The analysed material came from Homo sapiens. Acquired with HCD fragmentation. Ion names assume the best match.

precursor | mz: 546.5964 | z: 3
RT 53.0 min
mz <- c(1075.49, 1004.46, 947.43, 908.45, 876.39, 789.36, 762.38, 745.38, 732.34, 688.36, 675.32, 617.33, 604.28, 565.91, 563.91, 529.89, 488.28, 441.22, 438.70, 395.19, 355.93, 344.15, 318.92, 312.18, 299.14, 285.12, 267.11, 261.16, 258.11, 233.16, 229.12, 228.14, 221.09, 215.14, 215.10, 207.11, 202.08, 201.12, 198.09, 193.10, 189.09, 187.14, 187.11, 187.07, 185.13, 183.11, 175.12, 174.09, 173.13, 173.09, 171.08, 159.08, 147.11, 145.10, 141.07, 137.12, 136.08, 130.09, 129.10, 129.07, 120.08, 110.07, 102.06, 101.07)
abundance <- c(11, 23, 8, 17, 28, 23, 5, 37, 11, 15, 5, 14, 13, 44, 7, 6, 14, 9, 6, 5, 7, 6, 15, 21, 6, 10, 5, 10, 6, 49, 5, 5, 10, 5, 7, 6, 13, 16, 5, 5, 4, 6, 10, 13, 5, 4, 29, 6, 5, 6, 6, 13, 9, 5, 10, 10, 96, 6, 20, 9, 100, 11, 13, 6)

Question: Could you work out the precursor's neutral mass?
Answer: Taking the proton mass 1.00728 off the m/z and then multiplying by 3 gives 1636.767 Da.

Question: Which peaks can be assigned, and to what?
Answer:
ion	m/z
y1	175.12
y2	312.18
y3	441.22
y4	604.28
y5	675.32
y6	732.34
y7	789.36
y7++	395.19
y8	876.39
y8++	438.70
y9	947.43
y10	1004.46
y11	1075.49
b2	261.16
b8	762.38
a2	233.16
AG-CO internal	101.07
AG internal	129.07
AS-H2O internal	141.07
TA-CO internal	145.10
AS internal	159.08
ST-H2O internal	171.08
TA internal	173.09
NS-CO internal	174.09
ST internal	189.09
NS internal	202.08
LN internal	228.14
EH internal	267.11
immonium E	102.06
immonium H	110.07
immonium F	120.08
immonium Y	136.08

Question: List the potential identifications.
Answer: FLNSTAGASGGAYEHR [0.99]

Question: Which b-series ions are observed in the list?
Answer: b2 and b8.

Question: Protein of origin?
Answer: Heterogeneous nuclear ribonucleoprotein H (HNRNPH1, P31943), residues 360 to 375.

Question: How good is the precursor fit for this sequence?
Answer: m/z calculated: 546.5937. Resulting error: +4.9 ppm.

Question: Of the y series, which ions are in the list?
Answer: y1, y2, y3, y4, y5, y6, y7, y8, y9, y10 and y11.